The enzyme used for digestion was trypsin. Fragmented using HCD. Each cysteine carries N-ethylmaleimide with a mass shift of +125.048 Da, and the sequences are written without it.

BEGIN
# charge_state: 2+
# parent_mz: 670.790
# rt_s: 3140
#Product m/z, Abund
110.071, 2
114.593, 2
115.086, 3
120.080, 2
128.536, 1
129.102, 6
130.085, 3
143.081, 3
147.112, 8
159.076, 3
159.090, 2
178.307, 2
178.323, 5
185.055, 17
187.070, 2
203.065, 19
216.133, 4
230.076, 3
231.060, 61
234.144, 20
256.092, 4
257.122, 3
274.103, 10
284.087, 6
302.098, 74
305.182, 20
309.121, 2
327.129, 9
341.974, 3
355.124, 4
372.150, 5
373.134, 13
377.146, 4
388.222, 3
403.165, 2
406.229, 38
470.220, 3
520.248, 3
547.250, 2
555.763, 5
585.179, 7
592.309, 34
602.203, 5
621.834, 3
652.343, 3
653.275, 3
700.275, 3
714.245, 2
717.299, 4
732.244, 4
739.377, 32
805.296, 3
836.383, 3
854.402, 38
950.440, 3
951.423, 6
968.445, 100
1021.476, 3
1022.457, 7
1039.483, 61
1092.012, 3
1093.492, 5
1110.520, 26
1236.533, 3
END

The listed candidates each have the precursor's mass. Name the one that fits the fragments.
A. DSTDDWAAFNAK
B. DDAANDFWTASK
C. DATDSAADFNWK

The answer is B. Matches (b and y ions) = 2 for A, 16 for B and 2 for C.

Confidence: very high
Peak identities: {"int AA-CO": 115.086, "imm(F)": 120.080, "y1-H2O": 129.102, "y1-NH3": 130.085, "int AA": 143.081, "y1": 147.112, "int AS": 159.076, "imm(W)": 159.090, "int DA": 187.070, "a2": 203.065, "y2-H2O": 216.133, "int ND": 230.076, "b2": 231.060, "y2": 234.144, "int AAN": 257.122, "a3": 274.103, "b3-H2O": 284.087, "b3": 302.098, "y3": 305.182, "b4-H2O": 355.124, "int DAAN": 372.150, "b4": 373.134, "int NDF": 377.146, "y4-H2O": 388.222, "y4": 406.229, "y9^2+": 520.248, "y10-NH3^2+": 547.250, "y10^2+": 555.763, "b6-NH3": 585.179, "y5": 592.309, "b6": 602.203, "b7-NH3": 732.244, "y6": 739.377, "y7": 854.402, "y8-H2O": 950.440, "y8-NH3": 951.423, "y8": 968.445, "y9-H2O": 1021.476, "y9-NH3": 1022.457, "y9": 1039.483, "y10-NH3": 1093.492, "y10": 1110.520}